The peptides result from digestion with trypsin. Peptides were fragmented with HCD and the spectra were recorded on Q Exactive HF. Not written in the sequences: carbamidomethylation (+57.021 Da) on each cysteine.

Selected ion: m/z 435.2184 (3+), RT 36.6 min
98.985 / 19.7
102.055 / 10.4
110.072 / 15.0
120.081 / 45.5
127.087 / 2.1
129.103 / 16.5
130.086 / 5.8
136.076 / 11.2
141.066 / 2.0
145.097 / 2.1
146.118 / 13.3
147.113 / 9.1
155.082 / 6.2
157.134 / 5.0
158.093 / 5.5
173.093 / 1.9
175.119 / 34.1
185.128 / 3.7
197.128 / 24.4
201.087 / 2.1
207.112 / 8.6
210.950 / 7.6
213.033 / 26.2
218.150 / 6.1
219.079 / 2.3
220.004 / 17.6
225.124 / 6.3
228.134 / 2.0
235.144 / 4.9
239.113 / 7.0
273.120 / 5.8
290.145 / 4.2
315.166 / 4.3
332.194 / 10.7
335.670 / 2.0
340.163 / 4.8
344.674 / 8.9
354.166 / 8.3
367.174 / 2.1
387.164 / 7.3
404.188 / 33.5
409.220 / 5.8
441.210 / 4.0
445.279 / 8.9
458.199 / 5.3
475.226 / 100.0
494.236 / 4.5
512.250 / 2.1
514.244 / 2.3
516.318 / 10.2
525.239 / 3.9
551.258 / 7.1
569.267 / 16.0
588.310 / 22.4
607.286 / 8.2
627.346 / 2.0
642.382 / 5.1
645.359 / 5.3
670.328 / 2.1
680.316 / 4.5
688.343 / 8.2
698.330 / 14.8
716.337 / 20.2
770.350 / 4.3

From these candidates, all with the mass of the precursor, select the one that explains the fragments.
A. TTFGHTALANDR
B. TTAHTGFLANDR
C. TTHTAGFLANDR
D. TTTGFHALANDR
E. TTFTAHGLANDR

TTHTAGFLANDR, labeled C.

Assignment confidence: 0.99
Peaks accounted for: 475.226 (y4), 120.081 (immonium F), 175.119 (y1), 404.188 (y3), 588.310 (y5), 716.337 (b7), 569.267 (b6), 110.072 (immonium H), 698.330 (b7-H2O), 688.343 (a7), 387.164 (y3-NH3), 551.258 (b6-H2O), 239.113 (int(TH)), 155.082 (int(TA-H2O)), 273.120 (y2-NH3), 158.093 (y1-NH3), 458.199 (y4-NH3), 157.134 (int(LA-CO)), 340.163 (b3), 494.236 (b5-H2O), 290.145 (y2), 441.210 (b4), 185.128 (int(LA)), 512.250 (b5), 145.097 (int(TA-CO)), 367.174 (int(HTAG)), 173.093 (int(TA))